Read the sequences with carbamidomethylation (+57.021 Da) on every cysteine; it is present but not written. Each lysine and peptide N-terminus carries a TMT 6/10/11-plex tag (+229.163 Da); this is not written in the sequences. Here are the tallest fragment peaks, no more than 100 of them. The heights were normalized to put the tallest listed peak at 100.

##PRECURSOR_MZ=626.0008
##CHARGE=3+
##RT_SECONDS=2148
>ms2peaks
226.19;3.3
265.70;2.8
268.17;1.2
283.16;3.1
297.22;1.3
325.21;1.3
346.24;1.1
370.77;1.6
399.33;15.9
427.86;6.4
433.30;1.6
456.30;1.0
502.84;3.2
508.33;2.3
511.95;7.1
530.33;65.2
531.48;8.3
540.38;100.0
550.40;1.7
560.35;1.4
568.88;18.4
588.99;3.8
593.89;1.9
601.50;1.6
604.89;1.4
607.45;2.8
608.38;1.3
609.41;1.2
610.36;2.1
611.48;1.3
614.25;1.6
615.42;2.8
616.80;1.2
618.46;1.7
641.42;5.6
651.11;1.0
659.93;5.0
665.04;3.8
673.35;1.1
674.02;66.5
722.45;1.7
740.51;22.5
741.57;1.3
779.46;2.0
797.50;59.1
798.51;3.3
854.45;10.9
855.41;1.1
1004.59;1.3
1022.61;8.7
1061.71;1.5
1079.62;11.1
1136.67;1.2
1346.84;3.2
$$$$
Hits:
* GPQEVGPQGPAVPSGGGR	99%
PTMs: only the fixed ones
Error: +0.2 ppm
Cleavages seen: 6 of 17
Source protein: Chromosome transmission fidelity protein 18 homolog (CHTF18, Q8WVB6)
Residues: 456-473
Measured neutral mass: 1874.981 Da
Fragment annotation: {"y6^2+": 265.70, "y9^2+": 399.33, "y10^2+": 427.86, "b8^2+": 511.95, "y6": 530.33, "y6 iso1": 531.48, "y12^2+ or b9^2+": 540.38, "y13^2+": 568.88, "b10^2+": 588.99, "b11-H2O^2+": 615.42, "b4": 641.42, "b12-H2O^2+": 665.04, "b12^2+": 674.02, "b5": 740.51, "b5 iso1": 741.57, "y9 or b6": 797.50, "y10": 854.45, "y10 iso1": 855.41, "b8": 1022.61, "y12 or b9": 1079.62, "y13": 1136.67, "b12": 1346.84}

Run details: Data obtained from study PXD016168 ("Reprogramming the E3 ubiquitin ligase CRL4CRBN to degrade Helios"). Source species: Homo sapiens. Sample conditions: run type: fraction series; strain: Jurkat; material: cells; health: T-cell acute lymphoblastic leukemia cell line; time: 4 hours; tmt channels: vehicle (DMSO) x3, ALV1 1 µM, ALV2 1 µM; fraction: 17. Enzyme: trypsin. Acquisition: CID on Orbitrap Fusion Lumos. Fragments were measured at unit resolution, so match them within 0.5 m/z.